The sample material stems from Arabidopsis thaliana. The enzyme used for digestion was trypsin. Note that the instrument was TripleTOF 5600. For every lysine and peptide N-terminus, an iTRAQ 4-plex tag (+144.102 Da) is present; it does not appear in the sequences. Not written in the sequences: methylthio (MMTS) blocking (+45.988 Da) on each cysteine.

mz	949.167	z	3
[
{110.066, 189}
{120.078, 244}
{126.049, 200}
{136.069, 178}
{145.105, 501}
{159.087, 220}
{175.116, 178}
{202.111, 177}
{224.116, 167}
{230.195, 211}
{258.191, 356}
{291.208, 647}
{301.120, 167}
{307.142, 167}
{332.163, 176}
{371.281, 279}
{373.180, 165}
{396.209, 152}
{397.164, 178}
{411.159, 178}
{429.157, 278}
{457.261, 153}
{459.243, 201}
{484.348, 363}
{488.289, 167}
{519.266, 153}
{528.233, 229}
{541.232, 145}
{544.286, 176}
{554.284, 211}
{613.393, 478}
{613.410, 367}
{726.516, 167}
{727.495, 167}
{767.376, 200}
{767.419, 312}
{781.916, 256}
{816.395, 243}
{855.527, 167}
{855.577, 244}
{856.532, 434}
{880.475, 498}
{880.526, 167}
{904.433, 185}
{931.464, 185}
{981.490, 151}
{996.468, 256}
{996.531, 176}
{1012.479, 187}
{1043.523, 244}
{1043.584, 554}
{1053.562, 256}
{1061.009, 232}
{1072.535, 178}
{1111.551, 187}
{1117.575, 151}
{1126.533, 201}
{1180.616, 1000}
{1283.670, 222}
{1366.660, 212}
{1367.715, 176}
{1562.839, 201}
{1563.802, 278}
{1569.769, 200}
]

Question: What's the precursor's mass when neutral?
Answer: (m/z − 1.00728) × 3 = 2844.479 Da.

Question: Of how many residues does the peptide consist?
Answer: Residues: 22.

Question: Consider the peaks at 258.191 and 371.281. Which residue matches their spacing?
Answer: For a gap of 113.090, the match is leucine or isoleucine (L/I), with residue mass 113.084.

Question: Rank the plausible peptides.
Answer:
- LLLELEPESDPVWHYLNVQNHR: 0.99

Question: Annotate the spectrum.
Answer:
ion	m/z
y1	175.12
a1	230.20
b1	258.19
b2	371.28
internal PESD	429.16
y4	554.28
b4	613.41
y6	767.38
y12^2+	781.92
b6	855.53
y7	880.48
y8	1043.52
y9	1180.62
b10	1283.67
y10	1366.66

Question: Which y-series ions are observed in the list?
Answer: y1, y4, y6, y7, y8, y9, y10 and y12.

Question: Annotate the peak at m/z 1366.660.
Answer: The ion at m/z 1366.660 is y10, corresponding to the last 10 residues (WHYLNVQNHR), charge 1+.

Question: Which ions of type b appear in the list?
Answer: b1, b2, b4, b6 and b10.